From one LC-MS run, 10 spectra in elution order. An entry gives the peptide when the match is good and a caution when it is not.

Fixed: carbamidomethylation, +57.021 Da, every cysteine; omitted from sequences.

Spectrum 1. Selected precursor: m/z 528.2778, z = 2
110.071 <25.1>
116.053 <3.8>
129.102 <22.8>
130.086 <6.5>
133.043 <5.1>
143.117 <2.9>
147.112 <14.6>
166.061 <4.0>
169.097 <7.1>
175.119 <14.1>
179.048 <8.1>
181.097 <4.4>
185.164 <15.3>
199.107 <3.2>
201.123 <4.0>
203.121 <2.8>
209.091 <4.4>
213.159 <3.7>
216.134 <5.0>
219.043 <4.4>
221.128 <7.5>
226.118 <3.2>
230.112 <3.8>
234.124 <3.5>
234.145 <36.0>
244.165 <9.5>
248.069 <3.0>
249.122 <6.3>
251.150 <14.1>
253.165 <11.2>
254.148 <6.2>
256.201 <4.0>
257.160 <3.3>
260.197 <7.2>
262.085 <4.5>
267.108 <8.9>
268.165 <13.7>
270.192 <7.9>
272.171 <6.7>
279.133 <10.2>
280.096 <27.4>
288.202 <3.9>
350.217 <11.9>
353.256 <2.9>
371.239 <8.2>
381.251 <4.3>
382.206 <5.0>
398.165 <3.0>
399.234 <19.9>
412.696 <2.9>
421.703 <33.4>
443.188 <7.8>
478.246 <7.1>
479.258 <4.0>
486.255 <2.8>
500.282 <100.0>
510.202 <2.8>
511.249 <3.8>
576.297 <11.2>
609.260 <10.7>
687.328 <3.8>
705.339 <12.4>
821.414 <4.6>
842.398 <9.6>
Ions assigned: 147.112 -> y1 +K, 234.145 -> y2 +S, 576.297 -> y6, 705.339 -> y7 +E, 842.398 -> y8 +H, 421.703 -> y8(2+), 478.246 -> y9(2+) +L, 213.159 -> b2 +VL, 350.217 -> b3 +H, 479.258 -> b4 +E, 821.414 -> b8, 129.102 -> y1-H2O, 130.086 -> y1-NH3, 216.134 -> y2-H2O, 687.328 -> y7-H2O, 412.696 -> y8-H2O(2+), 185.164 -> a2, 110.071 -> immonium H
Putative peptide: VLHEGLGDSK picked at isotope +1
ID confidence: 0.90
Could also be: none
Modified residues: none; Intensity explained: 36%; Backbone bonds with an ion: 6 of 9

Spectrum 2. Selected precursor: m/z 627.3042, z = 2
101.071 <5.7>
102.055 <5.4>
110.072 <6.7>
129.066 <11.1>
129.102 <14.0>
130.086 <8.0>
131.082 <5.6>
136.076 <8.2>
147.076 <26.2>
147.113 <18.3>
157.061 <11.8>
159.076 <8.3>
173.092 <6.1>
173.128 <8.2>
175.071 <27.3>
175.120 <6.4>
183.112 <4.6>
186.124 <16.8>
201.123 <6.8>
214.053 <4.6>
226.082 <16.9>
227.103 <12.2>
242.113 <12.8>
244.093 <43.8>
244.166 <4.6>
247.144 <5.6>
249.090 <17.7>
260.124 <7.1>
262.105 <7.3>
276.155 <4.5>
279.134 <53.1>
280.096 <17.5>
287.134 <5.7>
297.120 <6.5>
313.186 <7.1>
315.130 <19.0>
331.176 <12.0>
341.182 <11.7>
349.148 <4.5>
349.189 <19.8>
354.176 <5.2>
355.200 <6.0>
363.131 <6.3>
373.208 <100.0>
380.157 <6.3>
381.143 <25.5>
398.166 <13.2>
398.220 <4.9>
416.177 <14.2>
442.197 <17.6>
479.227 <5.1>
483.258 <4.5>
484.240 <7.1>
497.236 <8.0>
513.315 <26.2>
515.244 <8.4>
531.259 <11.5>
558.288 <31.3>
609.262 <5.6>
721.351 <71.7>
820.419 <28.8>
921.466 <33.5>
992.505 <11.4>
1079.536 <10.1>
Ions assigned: 147.113 -> y1 +K, 276.155 -> y2 +E, 373.208 -> y3 +P, 558.288 -> y5 +GQ, 721.351 -> y6 +Y, 820.419 -> y7 +V, 921.466 -> y8 +T, 992.505 -> y9 +A, 1079.536 -> y10 +S, 175.071 -> b2 +SS, 262.105 -> b3 +S, 129.102 -> y1-H2O, 130.086 -> y1-NH3, 355.200 -> y3-H2O, 483.258 -> y4-H2O, 484.240 -> y4-NH3, 157.061 -> b2-H2O, 244.093 -> b3-H2O, 315.130 -> b4-H2O, 416.177 -> b5-H2O, 515.244 -> b6-H2O, 147.076 -> a2, 131.082 -> internal SA-CO, 159.076 -> internal SA, 173.092 -> internal AT, 173.128 -> internal TV-CO, 183.112 -> internal TV-H2O, 201.123 -> internal TV, 227.103 -> internal PE, 242.113 -> internal SAT-H2O, 260.124 -> internal SAT, 349.148 -> internal YGQ, 101.071 -> immonium Q, 102.055 -> immonium E, 136.076 -> immonium Y
Putative peptide: SSSATVYGQPEK
ID confidence: 0.99
Could also be: none
Modified residues: none; Error: +0.2 ppm; Intensity explained: 63%; Backbone bonds with an ion: 9 of 11

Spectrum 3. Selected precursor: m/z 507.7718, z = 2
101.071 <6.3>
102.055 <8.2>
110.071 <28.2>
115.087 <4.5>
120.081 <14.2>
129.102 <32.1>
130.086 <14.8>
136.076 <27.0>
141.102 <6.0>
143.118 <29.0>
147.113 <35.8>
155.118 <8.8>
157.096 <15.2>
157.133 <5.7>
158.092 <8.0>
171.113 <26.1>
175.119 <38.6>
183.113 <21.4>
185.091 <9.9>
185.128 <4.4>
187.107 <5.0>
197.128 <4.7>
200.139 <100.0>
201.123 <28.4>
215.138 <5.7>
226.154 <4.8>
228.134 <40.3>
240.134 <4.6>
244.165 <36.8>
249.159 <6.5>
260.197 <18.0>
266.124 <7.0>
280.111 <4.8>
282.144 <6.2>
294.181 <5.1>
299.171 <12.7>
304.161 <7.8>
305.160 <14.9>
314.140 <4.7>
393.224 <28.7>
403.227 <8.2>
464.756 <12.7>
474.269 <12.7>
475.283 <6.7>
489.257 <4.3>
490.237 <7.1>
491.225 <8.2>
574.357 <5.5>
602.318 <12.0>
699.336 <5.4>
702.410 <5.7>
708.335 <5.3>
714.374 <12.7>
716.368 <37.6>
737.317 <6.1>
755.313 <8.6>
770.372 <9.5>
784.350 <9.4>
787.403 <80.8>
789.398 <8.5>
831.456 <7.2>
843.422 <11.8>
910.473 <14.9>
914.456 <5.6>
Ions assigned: 175.119 -> y1 +R, 304.161 -> y2 +E, 403.227 -> y3 +V, 474.269 -> y4 +A, 602.318 -> y5 +Q, 716.368 -> y6 +N, 787.403 -> y7 +A, 228.134 -> b2 +NL, 299.171 -> b3 +A, 158.092 -> y1-NH3, 699.336 -> y6-NH3, 770.372 -> y7-NH3, 282.144 -> b3-NH3, 200.139 -> a2, 101.071 -> immonium Q, 102.055 -> immonium E
Putative peptide: NLANQAVER
ID confidence: 0.99
Could also be: none
Modified residues: none; Error: +3.6 ppm; Intensity explained: 40%; Backbone bonds with an ion: 7 of 8

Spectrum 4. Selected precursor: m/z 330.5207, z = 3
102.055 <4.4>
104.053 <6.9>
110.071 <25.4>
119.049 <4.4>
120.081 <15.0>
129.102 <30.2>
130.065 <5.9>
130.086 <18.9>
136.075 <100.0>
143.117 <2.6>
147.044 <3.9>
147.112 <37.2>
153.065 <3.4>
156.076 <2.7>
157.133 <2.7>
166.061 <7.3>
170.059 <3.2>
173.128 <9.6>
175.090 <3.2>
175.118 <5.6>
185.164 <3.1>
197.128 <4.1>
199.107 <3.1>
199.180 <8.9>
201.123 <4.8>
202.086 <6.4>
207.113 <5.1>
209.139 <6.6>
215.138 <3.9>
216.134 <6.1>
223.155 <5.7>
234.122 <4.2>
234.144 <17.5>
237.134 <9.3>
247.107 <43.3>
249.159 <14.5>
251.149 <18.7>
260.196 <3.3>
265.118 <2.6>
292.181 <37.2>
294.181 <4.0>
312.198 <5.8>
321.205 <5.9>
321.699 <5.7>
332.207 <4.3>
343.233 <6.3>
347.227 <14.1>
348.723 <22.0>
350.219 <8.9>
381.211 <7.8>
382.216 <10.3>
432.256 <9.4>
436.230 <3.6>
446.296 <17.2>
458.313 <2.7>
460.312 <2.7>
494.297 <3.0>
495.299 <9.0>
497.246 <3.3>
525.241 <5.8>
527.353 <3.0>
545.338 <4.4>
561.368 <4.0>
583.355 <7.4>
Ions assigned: 147.112 -> y1 +K, 234.144 -> y2 +S, 347.227 -> y3 +L, 446.296 -> y4 +V, 583.355 -> y5 +H, 292.181 -> y5(2+), 348.723 -> y6(2+) +L, 129.102 -> y1-H2O, 130.086 -> y1-NH3, 216.134 -> y2-H2O, 215.138 -> y4-NH3(2+), 525.241 -> b4-H2O, 102.055 -> a1, 265.118 -> a2, 173.128 -> internal LS-CO, 201.123 -> internal LS, 209.139 -> internal HV-CO, 223.155 -> internal LH-CO, 237.134 -> internal HV, 251.149 -> internal LH, 350.219 -> internal LHV, 110.071 -> immonium H, 136.075 -> immonium Y
Putative peptide: EYLHVLSK picked at isotope +1
ID confidence: 0.99
Could also be: none
Modified residues: none; Intensity explained: 62%; Backbone bonds with an ion: 6 of 7

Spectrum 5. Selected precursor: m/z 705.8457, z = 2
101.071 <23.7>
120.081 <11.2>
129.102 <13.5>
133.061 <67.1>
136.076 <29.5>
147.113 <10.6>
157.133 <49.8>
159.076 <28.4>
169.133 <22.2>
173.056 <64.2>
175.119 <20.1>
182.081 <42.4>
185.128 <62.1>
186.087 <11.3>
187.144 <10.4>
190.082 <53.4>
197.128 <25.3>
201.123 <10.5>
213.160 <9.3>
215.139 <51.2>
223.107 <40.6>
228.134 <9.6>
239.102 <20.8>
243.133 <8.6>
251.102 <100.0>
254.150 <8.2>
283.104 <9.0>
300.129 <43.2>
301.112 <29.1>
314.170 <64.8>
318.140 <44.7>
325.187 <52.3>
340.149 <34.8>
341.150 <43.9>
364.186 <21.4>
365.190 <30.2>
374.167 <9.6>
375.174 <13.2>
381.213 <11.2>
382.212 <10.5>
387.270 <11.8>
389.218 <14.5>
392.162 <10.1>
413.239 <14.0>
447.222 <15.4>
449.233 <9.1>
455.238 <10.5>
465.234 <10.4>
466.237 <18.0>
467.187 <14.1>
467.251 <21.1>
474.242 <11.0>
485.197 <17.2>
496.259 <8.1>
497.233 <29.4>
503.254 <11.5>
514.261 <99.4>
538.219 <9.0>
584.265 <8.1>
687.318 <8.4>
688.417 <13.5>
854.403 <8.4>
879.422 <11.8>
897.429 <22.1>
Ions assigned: 133.061 -> y1 +N, 190.082 -> y2 +G, 318.140 -> y3 +Q, 514.261 -> y5 +PV, 854.403 -> y9, 185.128 -> b2 +AI, 314.170 -> b3 +E, 413.239 -> b4 +V, 897.429 -> b10, 173.056 -> y2-NH3, 300.129 -> y3-H2O, 301.112 -> y3-NH3, 497.233 -> y5-NH3, 879.422 -> b10-H2O, 157.133 -> a2, 325.187 -> internal PVQ, 101.071 -> immonium Q
Putative peptide: AIEVSGPDGAPVQGN
ID confidence: 0.99
Could also be: none
Modified residues: none; Error: -1.3 ppm; Intensity explained: 45%; Backbone bonds with an ion: 8 of 14

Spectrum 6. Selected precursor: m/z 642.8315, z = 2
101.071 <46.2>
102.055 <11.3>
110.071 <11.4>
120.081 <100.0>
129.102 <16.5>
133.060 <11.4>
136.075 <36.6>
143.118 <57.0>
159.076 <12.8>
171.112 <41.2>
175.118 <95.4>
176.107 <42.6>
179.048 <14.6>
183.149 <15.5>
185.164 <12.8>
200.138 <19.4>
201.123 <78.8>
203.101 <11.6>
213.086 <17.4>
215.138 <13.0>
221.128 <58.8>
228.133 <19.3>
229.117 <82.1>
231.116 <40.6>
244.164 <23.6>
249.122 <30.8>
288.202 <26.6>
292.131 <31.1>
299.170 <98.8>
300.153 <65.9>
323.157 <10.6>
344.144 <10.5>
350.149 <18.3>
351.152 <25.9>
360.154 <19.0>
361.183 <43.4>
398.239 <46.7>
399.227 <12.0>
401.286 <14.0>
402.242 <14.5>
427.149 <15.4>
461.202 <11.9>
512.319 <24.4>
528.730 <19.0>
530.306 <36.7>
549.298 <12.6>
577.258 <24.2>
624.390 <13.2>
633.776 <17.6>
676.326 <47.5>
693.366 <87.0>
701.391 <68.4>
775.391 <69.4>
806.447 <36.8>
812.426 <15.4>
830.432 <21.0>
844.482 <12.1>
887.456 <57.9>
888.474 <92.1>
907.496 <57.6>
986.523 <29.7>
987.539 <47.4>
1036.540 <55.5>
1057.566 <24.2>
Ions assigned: 175.118 -> y1 +R, 288.202 -> y2 +L, 402.242 -> y3 +N, 530.306 -> y4 +Q, 693.366 -> y5 +Y, 806.447 -> y6 +L, 907.496 -> y7 +T, 1036.540 -> y8 +E, 249.122 -> b2 +FT, 231.116 -> b2-H2O, 360.154 -> b3-H2O, 461.202 -> b4-H2O, 221.128 -> a2, 101.071 -> immonium Q, 102.055 -> immonium E, 120.081 -> immonium F, 136.075 -> immonium Y
Putative peptide: FTETLYQNLR
ID confidence: 0.99
Could also be: none
Modified residues: none; Error: -2.0 ppm; Intensity explained: 34%; Backbone bonds with an ion: 8 of 9

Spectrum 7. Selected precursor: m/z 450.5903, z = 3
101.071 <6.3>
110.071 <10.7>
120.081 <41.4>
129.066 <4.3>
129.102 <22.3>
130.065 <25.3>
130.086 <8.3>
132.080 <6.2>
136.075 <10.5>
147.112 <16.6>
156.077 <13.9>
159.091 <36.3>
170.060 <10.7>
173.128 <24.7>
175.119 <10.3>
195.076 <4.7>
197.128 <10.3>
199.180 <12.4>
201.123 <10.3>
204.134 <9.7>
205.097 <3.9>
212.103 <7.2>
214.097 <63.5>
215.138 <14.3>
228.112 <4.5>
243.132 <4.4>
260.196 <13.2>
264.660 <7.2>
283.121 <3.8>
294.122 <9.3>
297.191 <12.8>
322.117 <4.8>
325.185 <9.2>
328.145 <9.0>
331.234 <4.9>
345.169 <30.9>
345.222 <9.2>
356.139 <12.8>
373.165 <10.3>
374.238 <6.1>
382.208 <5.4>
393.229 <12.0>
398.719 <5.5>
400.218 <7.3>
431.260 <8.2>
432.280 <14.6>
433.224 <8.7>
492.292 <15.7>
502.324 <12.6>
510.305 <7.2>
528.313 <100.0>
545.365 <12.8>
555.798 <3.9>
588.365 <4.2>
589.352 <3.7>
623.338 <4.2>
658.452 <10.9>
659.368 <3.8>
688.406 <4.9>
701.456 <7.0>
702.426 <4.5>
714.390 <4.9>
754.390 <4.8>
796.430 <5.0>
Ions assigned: 175.119 -> y1 +R, 345.222 -> y3 +GI, 492.292 -> y4 +F, 205.097 -> b2 +FG, 120.081 -> immonium F
Putative peptide: FGEKPVTVFGIR
ID confidence: 0.30
Could also be: none

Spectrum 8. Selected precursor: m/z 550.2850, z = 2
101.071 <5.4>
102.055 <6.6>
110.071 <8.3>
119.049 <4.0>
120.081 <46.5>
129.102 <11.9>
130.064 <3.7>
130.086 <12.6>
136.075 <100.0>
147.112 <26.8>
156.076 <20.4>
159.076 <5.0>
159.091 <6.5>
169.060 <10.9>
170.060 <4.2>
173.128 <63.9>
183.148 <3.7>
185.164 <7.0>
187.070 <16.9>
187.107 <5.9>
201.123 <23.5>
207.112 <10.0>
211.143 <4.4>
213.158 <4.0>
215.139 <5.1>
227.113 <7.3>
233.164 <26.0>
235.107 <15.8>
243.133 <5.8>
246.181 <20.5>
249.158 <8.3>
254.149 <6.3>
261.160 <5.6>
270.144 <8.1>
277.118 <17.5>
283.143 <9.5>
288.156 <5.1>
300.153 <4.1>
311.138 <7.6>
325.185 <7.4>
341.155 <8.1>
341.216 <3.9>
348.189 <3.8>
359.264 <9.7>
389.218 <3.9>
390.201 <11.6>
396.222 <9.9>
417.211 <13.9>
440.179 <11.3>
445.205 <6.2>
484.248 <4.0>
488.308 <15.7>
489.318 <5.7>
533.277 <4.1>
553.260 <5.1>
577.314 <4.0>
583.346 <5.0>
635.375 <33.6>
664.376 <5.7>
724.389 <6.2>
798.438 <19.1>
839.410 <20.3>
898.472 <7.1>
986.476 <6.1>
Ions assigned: 147.112 -> y1 +K, 577.314 -> y5, 724.389 -> y6 +F, 839.410 -> y7 +D, 986.476 -> y8 +F, 261.160 -> b2 +LF, 129.102 -> y1-H2O, 130.086 -> y1-NH3, 233.164 -> a2, 348.189 -> a3, 120.081 -> immonium F
Putative peptide: LFDFTDTIK
ID confidence: 0.85
Could also be: none
Modified residues: none; Error: -3.9 ppm; Intensity explained: 21%; Backbone bonds with an ion: 5 of 8

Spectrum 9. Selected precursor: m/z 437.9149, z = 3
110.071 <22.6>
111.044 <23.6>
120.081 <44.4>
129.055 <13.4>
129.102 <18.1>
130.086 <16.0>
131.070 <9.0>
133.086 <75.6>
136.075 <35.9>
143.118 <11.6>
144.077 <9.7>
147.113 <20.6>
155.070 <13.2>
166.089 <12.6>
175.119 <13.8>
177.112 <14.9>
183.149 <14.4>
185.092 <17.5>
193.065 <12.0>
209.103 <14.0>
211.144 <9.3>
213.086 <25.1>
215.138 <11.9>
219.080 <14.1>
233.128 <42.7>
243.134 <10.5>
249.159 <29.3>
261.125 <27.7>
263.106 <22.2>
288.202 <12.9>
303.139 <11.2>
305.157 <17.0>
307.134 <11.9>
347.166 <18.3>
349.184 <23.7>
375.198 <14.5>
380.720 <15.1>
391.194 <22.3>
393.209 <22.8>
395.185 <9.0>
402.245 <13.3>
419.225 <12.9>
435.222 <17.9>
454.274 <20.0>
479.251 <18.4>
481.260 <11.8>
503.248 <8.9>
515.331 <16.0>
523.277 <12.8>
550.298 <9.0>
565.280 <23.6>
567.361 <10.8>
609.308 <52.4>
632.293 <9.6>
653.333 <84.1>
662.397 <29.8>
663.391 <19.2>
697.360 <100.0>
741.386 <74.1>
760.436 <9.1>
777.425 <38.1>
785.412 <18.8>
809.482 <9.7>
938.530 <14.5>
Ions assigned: 147.113 -> y1 +K, 454.274 -> y4 +HAV, 567.361 -> y5 +I, 809.482 -> y7 +EI, 938.530 -> y8 +E, 261.125 -> b2 +PY, 503.248 -> b4 +IE, 632.293 -> b5 +E, 129.102 -> y1-H2O, 130.086 -> y1-NH3, 233.128 -> a2, 110.071 -> immonium H, 136.075 -> immonium Y
Putative peptide: PYIEEIIHAVK
ID confidence: 0.90
Could also be: none
Modified residues: none; Error: -0.4 ppm; Intensity explained: 18%; Backbone bonds with an ion: 7 of 10

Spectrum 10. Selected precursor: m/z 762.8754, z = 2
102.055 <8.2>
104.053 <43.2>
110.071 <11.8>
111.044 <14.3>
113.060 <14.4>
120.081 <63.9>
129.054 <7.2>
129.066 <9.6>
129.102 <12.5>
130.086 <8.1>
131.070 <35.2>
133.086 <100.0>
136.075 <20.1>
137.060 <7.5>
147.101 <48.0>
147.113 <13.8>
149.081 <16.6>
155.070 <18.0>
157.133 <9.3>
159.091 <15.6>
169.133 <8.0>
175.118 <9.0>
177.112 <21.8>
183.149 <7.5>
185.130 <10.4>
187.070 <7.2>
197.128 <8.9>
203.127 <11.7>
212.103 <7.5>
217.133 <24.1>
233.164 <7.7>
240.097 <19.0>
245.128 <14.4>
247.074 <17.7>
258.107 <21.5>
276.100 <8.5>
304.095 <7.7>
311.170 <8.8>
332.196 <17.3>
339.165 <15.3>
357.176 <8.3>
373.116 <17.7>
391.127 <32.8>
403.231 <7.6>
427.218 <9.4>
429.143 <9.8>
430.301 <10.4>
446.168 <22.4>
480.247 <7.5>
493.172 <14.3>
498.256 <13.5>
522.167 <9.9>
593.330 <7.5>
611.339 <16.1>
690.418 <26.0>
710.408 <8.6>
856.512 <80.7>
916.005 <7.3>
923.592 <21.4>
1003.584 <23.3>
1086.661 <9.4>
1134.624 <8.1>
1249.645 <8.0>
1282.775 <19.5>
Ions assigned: 147.113 -> y1 +K, 430.301 -> y4 +ALV, 856.512 -> y8, 1003.584 -> y9 +F, 1134.624 -> y10 +M, 1249.645 -> y11 +D, 276.100 -> b3 +SGM, 391.127 -> b4 +D, 522.167 -> b5 +M, 129.102 -> y1-H2O, 130.086 -> y1-NH3, 373.116 -> b4-H2O, 304.095 -> internal GMD, 427.218 -> internal PSIE, 498.256 -> internal PSIEA, 611.339 -> internal PSIEAL, 102.055 -> immonium E, 104.053 -> immonium M, 120.081 -> immonium F
Putative peptide: SGMDMFPSIEALVK
ID confidence: 0.90
Could also be: none
Modified residues: none; Error: -0.1 ppm; Intensity explained: 35%; Backbone bonds with an ion: 6 of 13

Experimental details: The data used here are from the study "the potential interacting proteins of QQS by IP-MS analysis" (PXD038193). The sample was obtained from Arabidopsis thaliana. Experimental condition: material: anthers; time: flower stage 12-15; genotype: wild type; extract: anti-FLAG immunoprecipitation. Protease: trypsin. Instrument: LTQ; fragmentation: HCD.